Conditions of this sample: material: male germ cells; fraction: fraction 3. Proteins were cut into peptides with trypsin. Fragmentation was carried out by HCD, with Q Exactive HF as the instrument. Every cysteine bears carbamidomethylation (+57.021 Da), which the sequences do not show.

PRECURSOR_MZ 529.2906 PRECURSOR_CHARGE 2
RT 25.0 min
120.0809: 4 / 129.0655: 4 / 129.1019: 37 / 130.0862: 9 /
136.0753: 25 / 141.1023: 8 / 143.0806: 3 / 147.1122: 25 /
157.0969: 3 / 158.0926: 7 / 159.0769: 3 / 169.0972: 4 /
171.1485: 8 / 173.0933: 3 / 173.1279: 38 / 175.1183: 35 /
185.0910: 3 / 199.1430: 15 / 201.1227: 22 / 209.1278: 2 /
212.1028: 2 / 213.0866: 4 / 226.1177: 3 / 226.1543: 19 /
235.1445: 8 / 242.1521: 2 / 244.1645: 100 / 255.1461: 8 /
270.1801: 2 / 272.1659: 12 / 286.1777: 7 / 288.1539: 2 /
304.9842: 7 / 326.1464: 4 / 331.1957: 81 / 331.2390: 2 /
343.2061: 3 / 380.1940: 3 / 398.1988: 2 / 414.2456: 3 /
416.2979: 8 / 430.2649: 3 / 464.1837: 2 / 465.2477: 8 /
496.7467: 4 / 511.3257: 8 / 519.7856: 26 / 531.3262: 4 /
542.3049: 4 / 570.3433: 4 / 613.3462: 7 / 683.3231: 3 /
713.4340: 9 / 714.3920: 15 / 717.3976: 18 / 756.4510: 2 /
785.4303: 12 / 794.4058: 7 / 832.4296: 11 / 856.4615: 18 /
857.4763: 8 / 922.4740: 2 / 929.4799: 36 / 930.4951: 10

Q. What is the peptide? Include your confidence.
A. KPDWDLKR
Match confidence: confident

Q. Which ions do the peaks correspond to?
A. y1-NH3 = 158.0926 | y1 = 175.1183 | b2-NH3 = 209.1278 | b2 = 226.1543 | y3 = 416.2979 | y7^2 = 465.2477 | y4 = 531.3262 | y5 = 717.3976 | y6 = 832.4296 | y7 = 929.4799

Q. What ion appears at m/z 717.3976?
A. The annotation at m/z 717.3976 is y5, which stands for the last 5 residues (WDLKR), charge 1+.